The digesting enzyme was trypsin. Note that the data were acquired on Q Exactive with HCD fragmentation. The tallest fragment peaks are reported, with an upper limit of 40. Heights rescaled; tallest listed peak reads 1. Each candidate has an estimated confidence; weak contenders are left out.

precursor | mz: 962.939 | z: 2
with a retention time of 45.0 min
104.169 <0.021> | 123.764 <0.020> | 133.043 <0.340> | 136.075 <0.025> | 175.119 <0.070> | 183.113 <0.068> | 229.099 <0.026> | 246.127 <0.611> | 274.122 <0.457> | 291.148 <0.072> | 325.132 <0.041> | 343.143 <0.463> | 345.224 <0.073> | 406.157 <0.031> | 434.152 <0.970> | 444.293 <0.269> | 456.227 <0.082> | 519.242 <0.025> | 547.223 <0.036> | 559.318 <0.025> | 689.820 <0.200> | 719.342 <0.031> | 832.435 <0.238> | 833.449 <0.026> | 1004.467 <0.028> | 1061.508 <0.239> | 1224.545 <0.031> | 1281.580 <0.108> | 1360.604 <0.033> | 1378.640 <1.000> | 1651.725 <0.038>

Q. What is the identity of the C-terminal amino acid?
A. Arginine, written R.

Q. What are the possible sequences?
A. C[+57.0215]LC[+57.0215]LPGYGGDLC[+57.0215]DVGLR
Match confidence: 99%

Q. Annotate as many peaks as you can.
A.
- 175.119: y1
- 345.224: y3
- 444.293: y4
- 559.318: y5
- 719.342: y6
- 832.435: y7
- 1004.467: y9
- 1061.508: y10
- 1224.545: y11
- 1281.580: y12
- 1378.640: y13
- 689.820: y13++
- 274.122: b2
- 434.152: b3
- 133.043: a1
- 246.127: a2
- 406.157: a3
- 136.075: immonium Y